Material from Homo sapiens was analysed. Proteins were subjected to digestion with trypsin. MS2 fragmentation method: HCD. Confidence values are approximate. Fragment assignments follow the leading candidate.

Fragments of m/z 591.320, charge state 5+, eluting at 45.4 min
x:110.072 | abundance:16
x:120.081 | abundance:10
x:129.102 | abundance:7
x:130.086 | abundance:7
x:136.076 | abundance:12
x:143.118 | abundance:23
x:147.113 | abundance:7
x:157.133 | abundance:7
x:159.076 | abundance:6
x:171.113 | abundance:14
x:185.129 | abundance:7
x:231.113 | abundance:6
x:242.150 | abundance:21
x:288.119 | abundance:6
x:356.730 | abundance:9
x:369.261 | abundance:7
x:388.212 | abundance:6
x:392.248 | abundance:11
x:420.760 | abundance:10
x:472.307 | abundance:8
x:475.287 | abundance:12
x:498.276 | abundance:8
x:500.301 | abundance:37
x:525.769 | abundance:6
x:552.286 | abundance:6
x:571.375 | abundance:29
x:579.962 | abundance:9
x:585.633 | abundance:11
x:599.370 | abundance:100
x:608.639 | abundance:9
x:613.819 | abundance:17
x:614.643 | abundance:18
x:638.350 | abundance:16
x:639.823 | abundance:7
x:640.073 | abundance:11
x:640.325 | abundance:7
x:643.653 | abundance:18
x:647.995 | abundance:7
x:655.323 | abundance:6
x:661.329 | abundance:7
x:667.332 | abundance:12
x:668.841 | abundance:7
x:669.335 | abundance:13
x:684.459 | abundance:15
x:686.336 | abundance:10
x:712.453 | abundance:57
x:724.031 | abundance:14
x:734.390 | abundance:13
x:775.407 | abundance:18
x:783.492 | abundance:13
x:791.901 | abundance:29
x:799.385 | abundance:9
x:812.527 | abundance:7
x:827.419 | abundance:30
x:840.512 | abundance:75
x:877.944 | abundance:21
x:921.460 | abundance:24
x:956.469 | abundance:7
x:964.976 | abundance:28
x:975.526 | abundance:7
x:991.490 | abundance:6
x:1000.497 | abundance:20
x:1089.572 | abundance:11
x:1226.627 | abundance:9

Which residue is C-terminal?
Lysine, i.e. K.

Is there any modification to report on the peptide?
No modification to report.

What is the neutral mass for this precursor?
In daltons, 2951.564, from (m/z − 1.00728) × 5.

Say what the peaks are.
immonium H = 110.072, b2-NH3^2+ = 120.081, y1-H2O = 129.102, y1-NH3 = 130.086, immonium Y = 136.076, GL-CO internal = 143.118, y1 = 147.113, LA-CO internal = 157.133, AS internal = 159.076, GL internal = 171.113, LA internal = 185.129, IQ internal = 242.150, TAD internal = 288.119, b6^2+ = 356.730, b3 = 369.261, y7^2+ = 388.212, b7^2+ = 392.248, b8^2+ = 420.760, a4 = 472.307, y5 = 475.287, b4 = 500.301, a5 = 571.375, y16^3+ = 585.633, b5 = 599.370, y11^2+ = 613.819, y17^3+ = 614.643, y6 = 638.350, y18^3+ = 643.653, y19^3+ = 667.332, y12-H2O^2+ = 668.841, y12-NH3^2+ = 669.335, a6 = 684.459, b6 = 712.453, y21^3+ = 724.031, y13^2+ = 734.390, y7 = 775.407, b7 = 783.492, y14^2+ = 791.901, y15^2+ = 827.419, b8 = 840.512, y16^2+ = 877.944, y17^2+ = 921.460, y18-NH3^2+ = 956.469, y18^2+ = 964.976, y9 = 975.526, y19-H2O^2+ = 991.490, y19^2+ = 1000.497, y10 = 1089.572, y11 = 1226.627

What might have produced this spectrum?
RVLMVLAGLASSTADIQHNTVHYGSALK
Chance of being right: 99%

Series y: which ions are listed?
y1, y5, y6, y7, y9, y10, y11, y13, y14, y15, y16, y17, y18, y19 and y21.